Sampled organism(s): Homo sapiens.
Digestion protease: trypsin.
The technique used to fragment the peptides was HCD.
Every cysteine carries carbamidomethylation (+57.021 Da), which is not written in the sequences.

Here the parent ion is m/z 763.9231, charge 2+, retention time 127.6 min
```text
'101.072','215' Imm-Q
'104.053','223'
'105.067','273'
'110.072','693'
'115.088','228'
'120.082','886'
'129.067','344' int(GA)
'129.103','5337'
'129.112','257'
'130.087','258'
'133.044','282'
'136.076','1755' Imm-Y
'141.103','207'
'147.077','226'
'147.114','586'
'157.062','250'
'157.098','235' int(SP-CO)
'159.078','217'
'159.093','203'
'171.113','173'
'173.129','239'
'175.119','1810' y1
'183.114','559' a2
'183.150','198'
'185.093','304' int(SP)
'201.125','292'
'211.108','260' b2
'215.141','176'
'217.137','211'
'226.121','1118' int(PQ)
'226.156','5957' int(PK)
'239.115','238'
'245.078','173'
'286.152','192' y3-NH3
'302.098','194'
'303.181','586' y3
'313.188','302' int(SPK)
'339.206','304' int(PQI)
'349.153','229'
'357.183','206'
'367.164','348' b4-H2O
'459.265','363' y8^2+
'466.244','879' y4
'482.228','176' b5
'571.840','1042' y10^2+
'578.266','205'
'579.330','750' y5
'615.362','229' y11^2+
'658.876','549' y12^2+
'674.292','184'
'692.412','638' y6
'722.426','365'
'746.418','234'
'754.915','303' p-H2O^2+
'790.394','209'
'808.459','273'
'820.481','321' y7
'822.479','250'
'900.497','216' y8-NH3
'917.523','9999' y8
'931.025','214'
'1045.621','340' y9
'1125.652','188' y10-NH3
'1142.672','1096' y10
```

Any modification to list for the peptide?
Yes. Modification list: cyclisation to pyroglutamate on the N-terminus.

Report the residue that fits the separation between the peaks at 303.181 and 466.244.
The gap is 163.063, which matches tyrosine (Y), residue mass 163.063.

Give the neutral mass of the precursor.
The expression (m/z − 1.00728) × 2 evaluates to 1525.832 Da.

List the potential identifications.
(pyro)-QVSSPKPQIIYGAR - 0.99

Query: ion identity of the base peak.
Ion y8 is the peak at m/z 917.523: the last 8 residues (PQIIYGAR), charge 1+.

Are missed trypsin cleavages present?
None present.